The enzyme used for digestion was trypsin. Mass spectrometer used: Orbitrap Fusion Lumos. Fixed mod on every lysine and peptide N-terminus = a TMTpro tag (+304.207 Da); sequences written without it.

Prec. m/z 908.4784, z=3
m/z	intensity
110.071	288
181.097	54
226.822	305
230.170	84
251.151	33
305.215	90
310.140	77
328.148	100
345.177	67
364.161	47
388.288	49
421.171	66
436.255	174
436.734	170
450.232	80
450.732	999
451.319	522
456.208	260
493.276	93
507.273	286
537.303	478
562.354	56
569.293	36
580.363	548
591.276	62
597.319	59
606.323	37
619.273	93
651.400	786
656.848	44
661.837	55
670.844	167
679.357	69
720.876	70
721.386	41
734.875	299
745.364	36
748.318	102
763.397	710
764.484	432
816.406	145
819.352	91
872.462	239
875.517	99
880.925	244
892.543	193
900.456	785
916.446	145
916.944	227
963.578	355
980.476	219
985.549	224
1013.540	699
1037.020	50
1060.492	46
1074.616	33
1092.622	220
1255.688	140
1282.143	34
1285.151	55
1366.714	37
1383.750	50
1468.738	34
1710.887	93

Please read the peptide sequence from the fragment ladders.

In neutral form, the 3+ precursor at m/z 908.4784 has a mass of 2722.413 Da.

y ladder (C-terminus first), start = water + proton (19.018):
y1 451.319: +432.301 = K(+304.21)
y2 580.363: +129.044 = E
y3 651.400: +71.037 = A
y4 764.484: +113.084 = L/I
y5 892.543: +128.059 = Q
y6 963.578: +71.035 = A
y7 1092.622: +129.044 = E
y8 1255.688: +163.066 = Y
y9 1383.750: +128.062 = Q
y 1710.887: +327.137 = unidentified residues
Beyond the last y ion, up to the whole peptide (MH+): 1012.53 = unidentified residues

b ions in order from the N-terminus, measured from a proton (1.007):
b1 436.255: +435.248 = M with the terminal +304.21
b2 537.303: +101.048 = T
b4 763.397: +226.094 = maybe E + P; order not shown
b5 900.456: +137.059 = H
b6 1013.540: +113.084 = L/I
b 1468.738: +455.198 = unidentified residues

Putting the steps together: MT(226.094 Da)HL(327.137 Da)QYEAQLAEK. This is not a full sequence. Any L could be I.

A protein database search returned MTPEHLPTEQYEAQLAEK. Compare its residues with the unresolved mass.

PE weighs 226.095, for the gap of 226.094.
PTE weighs 327.143, for the gap of 327.137.
Total: 2722.413 Da calculated, 2722.413 Da from the precursor.

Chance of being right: 0.99
What each peak is: [(450.732, "b5++"), (651.400, "y3"), (900.456, "b5"), (763.397, "b4"), (1013.540, "b6"), (580.363, "y2"), (451.319, "y1"), (537.303, "b2"), (764.484, "y4"), (963.578, "y6"), (734.875, "b10++"), (110.071, "immonium H"), (507.273, "b6++"), (456.208, "int(PTEQ)"), (880.925, "b12++"), (872.462, "a5"), (916.944, "b13++ isotope"), (985.549, "a6"), (1092.622, "y7"), (980.476, "b14++"), (892.543, "y5"), (436.255, "b1"), (670.844, "b9++"), (916.446, "b13++"), (816.406, "b11++"), (1255.688, "y8"), (748.318, "int(PTEQYE)"), (328.148, "int(TPE)"), (875.517, "y5-NH3"), (1710.887, "y12"), (619.273, "int(PTEQY)"), (305.215, "intact tag"), (310.140, "int(TPE-H2O)"), (421.171, "int(EQY)"), (597.319, "b8-H2O++"), (562.354, "y2-H2O"), (661.837, "b9-H2O++"), (1383.750, "y9"), (1037.020, "b15++"), (364.161, "int(PEH)"), (606.323, "b8++"), (1366.714, "y9-NH3"), (1468.738, "b10"), (1074.616, "y7-H2O"), (251.151, "int(HL)")]